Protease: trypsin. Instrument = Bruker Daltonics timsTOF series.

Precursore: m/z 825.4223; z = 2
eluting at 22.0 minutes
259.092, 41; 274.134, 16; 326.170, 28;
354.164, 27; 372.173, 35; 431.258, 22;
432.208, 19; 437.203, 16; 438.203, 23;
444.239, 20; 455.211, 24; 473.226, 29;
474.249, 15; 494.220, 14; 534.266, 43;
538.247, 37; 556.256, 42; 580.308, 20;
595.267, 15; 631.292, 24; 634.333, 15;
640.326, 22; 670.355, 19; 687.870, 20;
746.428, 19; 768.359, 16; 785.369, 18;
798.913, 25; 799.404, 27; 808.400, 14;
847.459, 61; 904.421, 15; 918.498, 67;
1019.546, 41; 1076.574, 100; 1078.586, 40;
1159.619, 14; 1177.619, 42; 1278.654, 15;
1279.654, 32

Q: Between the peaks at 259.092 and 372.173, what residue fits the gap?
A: The interval measures 113.081 and matches leucine or isoleucine (L/I), residue mass 113.084.

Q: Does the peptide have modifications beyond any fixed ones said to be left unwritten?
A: None to report.

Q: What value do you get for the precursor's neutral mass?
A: Mass (neutral) 1648.830 Da, computed as (m/z − 1.00728) × 2.

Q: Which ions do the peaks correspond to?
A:
* 431.258 = y4
* 534.266 = y5
* 746.428 = y7
* 847.459 = y8
* 918.498 = y9
* 1019.546 = y10
* 1076.574 = y11
* 1177.619 = y12
* 1278.654 = y13
* 259.092 = b2
* 372.173 = b3
* 473.226 = b4
* 631.292 = b6
* 904.421 = b9
* 1159.619 = y12-H2O
* 580.308 = y12-H2O++
* 687.870 = y14-NH3++
* 354.164 = b3-H2O
* 455.211 = b4-H2O
* 556.256 = b5-H2O
* 785.369 = b8-H2O

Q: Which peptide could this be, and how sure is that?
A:
  EELTTGTATIVCVANK [secure, 99%]